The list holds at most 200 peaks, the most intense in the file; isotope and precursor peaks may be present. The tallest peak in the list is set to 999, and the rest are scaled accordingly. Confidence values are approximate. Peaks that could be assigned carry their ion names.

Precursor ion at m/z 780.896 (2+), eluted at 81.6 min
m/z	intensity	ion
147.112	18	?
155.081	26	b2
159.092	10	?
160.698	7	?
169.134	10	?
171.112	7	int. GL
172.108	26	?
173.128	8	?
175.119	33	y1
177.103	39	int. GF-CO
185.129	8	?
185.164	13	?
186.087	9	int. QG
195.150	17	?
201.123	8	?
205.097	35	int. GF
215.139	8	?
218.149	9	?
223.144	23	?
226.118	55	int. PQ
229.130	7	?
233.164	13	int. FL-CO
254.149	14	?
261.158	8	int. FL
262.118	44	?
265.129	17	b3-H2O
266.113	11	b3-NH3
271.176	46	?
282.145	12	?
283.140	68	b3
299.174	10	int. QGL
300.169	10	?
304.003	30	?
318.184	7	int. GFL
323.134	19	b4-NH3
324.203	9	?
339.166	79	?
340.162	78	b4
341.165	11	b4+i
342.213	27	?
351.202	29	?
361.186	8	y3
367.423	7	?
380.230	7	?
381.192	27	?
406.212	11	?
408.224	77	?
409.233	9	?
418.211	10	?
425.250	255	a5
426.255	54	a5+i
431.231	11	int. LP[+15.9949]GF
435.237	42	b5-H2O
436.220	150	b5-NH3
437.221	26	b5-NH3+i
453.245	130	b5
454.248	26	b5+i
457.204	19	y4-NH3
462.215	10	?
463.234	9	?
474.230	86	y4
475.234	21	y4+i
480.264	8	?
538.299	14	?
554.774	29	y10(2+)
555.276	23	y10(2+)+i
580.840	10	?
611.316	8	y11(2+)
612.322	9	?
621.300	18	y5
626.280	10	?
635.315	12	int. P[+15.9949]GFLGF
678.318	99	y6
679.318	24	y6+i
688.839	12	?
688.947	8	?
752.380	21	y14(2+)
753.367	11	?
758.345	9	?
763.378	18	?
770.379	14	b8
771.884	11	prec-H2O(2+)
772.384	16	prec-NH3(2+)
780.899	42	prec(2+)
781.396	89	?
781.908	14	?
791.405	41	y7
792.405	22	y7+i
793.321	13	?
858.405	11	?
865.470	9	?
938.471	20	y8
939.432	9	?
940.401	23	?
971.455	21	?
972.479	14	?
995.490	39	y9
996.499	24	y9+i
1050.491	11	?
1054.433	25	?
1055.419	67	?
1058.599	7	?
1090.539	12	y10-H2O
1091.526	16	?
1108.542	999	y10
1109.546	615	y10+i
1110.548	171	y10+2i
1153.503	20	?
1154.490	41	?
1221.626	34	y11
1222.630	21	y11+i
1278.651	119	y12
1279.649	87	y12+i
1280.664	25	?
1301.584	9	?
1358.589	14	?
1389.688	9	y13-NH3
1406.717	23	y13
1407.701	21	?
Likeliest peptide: GPQGLP[+15.9949]GFLGFP[+15.9949]GER 75%
Precursor neutral mass: 1559.777 Da

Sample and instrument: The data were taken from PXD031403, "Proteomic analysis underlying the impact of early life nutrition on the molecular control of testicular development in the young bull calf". In terms of species, the sample is from Bos taurus. Conditions of this sample: material: testes parenchyma. Proteins were digested with trypsin. Fragment spectra were generated by HCD and measured on Q Exactive.